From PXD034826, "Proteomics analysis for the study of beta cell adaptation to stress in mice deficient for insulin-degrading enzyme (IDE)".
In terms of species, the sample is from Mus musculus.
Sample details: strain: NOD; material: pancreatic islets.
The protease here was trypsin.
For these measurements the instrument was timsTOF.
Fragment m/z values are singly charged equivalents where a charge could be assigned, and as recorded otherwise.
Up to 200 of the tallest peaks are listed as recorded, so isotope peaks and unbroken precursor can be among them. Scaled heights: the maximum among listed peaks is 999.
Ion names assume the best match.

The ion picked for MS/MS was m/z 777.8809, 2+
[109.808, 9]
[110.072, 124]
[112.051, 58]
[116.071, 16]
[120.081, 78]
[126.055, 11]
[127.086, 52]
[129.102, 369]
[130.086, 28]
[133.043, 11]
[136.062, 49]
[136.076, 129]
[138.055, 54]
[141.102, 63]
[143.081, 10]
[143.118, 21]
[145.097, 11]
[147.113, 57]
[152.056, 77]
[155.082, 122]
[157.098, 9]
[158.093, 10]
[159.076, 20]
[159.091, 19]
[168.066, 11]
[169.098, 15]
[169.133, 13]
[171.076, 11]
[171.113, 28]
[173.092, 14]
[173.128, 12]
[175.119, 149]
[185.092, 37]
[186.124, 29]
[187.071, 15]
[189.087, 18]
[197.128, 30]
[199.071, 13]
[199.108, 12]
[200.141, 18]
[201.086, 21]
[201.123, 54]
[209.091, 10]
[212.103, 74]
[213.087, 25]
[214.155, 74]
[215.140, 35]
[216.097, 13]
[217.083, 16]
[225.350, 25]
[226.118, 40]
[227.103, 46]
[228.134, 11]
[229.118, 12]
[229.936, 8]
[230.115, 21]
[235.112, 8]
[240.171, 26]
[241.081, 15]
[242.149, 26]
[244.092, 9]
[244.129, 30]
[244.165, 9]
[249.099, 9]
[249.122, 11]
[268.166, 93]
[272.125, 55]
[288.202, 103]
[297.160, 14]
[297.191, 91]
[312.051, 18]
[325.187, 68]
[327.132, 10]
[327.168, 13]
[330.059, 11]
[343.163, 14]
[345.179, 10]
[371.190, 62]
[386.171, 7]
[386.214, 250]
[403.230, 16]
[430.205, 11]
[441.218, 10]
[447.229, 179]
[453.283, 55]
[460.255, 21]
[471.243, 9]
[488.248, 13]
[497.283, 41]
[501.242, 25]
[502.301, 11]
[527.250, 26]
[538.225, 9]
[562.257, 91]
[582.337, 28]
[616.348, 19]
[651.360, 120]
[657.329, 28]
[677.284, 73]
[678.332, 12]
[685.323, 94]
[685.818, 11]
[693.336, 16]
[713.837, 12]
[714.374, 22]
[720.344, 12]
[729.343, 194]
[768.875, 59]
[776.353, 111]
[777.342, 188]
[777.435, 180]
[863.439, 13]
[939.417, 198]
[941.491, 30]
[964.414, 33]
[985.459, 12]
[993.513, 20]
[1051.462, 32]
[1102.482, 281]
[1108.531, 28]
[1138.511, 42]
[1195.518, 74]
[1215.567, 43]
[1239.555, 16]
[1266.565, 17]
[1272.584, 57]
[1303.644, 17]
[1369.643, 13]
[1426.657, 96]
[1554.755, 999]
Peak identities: [(136.076, "imm Y"), (158.093, "y(1)-NH3"), (169.098, "b(2)-NH3"), (175.119, "y(1)"), (186.124, "b(2)"), (212.103, "internal GPG"), (268.166, "internal PGL"), (325.187, "internal GPGL"), (430.205, "y(4)-NH3"), (447.229, "y(4)"), (453.283, "b(5)"), (488.248, "b(9)-H2O^2"), (562.257, "y(5)"), (616.348, "b(6)"), (677.284, "y(6)"), (685.323, "y(12)^2"), (685.818, "y(12)^2+i"), (713.837, "y(13)^2"), (768.875, "precursor-H2O^2"), (939.417, "y(8)"), (993.513, "b(9)"), (1102.482, "y(9)"), (1108.531, "b(10)"), (1215.567, "y(10)"), (1272.584, "y(11)"), (1369.643, "y(12)"), (1426.657, "y(13)"), (1554.755, "precursor")]
First choice: KGPGLYYVDDNGTR
Estimated confidence: 0.99
Not ruled out: n/a
Elemental formula: C68H103N19O23
Precursor mass error: -0.1 ppm
Explained intensity: 42%
Observed mass: 1553.747 Da